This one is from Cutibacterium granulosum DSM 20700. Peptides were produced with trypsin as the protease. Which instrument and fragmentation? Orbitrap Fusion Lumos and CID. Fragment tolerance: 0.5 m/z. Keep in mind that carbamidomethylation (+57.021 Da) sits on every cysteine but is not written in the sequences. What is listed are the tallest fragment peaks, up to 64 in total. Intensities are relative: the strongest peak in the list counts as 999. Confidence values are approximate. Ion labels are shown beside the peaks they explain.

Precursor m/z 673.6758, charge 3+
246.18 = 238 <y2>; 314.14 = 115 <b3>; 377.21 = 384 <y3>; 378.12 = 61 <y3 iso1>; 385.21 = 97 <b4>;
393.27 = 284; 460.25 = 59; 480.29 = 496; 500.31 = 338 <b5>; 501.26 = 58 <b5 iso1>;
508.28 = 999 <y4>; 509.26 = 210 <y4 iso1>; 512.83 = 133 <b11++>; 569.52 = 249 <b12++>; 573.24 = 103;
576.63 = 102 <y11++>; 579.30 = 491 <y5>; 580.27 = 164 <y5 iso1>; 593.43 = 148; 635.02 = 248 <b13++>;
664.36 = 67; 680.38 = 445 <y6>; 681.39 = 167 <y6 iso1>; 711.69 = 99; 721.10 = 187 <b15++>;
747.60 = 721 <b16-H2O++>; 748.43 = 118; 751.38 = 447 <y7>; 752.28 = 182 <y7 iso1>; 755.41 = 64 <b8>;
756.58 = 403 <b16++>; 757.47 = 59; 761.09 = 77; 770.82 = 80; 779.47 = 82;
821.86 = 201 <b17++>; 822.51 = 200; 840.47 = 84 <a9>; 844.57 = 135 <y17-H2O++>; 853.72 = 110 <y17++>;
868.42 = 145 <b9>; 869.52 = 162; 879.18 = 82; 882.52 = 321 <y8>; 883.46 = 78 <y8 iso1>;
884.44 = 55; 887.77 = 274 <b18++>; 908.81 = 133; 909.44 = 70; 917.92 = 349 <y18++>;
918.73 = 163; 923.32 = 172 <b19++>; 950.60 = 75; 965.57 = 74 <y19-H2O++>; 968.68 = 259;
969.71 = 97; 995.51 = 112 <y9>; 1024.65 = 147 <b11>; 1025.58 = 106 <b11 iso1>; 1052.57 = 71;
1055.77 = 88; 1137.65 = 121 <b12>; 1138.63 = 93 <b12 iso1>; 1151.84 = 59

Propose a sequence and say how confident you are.
1. ALEADPSAIGVLMATAMMAR, probability 99%

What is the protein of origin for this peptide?
Phosphoenolpyruvate-protein phosphotransferase (L860_09580, A0A9X5R305), residues 58 to 77; number of other genes with the same peptide: 1.